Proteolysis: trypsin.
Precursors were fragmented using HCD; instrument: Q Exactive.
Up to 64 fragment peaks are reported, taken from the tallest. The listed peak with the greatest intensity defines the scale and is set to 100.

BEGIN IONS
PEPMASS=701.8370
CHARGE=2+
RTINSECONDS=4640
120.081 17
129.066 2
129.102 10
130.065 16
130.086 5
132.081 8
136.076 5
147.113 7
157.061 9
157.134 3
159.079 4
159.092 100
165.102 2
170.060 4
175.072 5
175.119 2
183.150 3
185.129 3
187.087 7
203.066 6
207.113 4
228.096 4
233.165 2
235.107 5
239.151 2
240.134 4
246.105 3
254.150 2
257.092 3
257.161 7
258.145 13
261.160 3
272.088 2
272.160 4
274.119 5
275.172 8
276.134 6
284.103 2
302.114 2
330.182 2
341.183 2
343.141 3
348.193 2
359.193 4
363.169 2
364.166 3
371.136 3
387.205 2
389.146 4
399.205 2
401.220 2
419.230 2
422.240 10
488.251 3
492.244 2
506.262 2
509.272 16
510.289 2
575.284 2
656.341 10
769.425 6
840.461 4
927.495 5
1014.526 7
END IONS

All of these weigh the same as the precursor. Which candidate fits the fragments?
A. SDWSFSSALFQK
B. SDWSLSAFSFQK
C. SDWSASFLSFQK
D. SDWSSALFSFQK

Answer: D, SDWSSALFSFQK. b and y ions that find a matching peak: 7 for A, 9 for B, 9 for C and 11 for D.

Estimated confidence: 99%
Fragment assignments: 120.08 = imm(F), 129.10 = y1-H2O, 130.09 = y1-NH3, 147.11 = y1, 157.13 = int AL-CO, 159.09 = imm(W), 175.07 = a2, 185.13 = int AL, 203.07 = b2, 207.11 = int FS-CO, 233.17 = int LF-CO, 235.11 = int FS, 254.15 = int SAL-H2O, 257.16 = y2-H2O, 258.15 = y2-NH3, 261.16 = int LF, 272.16 = int SAL, 274.12 = int WS, 275.17 = y2, 276.13 = int FQ, 302.11 = int DW, 330.18 = int LFS-H2O, 348.19 = int LFS, 359.19 = int SSAL, 363.17 = int SFQ, 371.14 = b3-H2O, 389.15 = b3, 419.23 = int SALF, 422.24 = y3, 492.24 = y4-NH3, 509.27 = y4, 656.34 = y5, 769.43 = y6, 840.46 = y7, 927.50 = y8, 1014.53 = y9